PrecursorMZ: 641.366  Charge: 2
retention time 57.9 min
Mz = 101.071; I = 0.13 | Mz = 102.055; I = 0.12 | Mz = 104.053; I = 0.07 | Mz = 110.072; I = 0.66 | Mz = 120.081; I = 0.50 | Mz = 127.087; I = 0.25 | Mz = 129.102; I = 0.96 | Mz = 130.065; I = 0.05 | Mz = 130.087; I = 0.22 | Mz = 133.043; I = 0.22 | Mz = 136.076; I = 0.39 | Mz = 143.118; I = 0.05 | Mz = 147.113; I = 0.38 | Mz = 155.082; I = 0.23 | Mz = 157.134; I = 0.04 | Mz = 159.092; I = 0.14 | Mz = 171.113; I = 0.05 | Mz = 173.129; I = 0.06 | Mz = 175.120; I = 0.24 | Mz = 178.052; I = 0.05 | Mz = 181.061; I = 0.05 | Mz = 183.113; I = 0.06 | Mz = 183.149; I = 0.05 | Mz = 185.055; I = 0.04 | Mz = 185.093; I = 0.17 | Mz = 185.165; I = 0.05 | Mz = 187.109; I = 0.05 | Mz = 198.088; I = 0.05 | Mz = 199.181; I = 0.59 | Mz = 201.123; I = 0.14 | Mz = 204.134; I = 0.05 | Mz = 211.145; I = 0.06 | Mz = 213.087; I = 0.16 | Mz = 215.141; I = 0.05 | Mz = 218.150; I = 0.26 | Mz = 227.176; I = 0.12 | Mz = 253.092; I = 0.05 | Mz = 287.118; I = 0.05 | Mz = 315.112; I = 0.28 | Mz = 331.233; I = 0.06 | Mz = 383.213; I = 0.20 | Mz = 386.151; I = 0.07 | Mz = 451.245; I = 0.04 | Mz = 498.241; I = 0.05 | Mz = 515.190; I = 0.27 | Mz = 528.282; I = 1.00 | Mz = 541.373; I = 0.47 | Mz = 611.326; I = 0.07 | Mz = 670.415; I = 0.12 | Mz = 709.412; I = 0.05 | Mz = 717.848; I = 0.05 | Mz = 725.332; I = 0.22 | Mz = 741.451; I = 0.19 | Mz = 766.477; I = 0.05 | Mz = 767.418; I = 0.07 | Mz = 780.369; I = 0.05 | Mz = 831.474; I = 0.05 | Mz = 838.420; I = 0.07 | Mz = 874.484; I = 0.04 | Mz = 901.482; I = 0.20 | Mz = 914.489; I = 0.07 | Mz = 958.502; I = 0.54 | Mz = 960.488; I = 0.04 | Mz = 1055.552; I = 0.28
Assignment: ILPGC(cam)AEPLLAK, 0.99
Mods: carbamidomethylation on C5
Chemical formula: C58H100N14O16S
Calculated monoisotopic mass: 1280.7162 Da
Explained intensity: 63%
Cleavages seen: 10 of 11
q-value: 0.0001
Species: Dreissena polymorpha
Measured neutral mass: 1280.717 Da
Peak annotations:
147.113 → y1 +K
218.150 → y2 +A
331.233 → y3 +L
541.373 → y5 +PL
670.415 → y6 +E
741.451 → y7 +A
901.482 → y8 +C(cam)
451.245 → y8^2
958.502 → y9 +G
1055.552 → y10 +P
528.282 → y10^2
227.176 → b2 +IL
838.420 → b8
129.102 → y1-18
130.087 → y1-17
201.123 → y2-17
199.181 → a2
127.087 → int(PG-28)
155.082 → int(PG)
183.149 → int(LP-28)
211.145 → int(LP)
315.112 → int(PGC(cam))
386.151 → int(PGC(cam)A)
515.190 → int(PGC(cam)AE)
102.055 → immonium E
133.043 → immonium C(cam)

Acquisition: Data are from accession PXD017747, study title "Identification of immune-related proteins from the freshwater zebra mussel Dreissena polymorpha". The sample originates from Dreissena polymorpha. The digestion used trypsin. Measured on Q Exactive HF.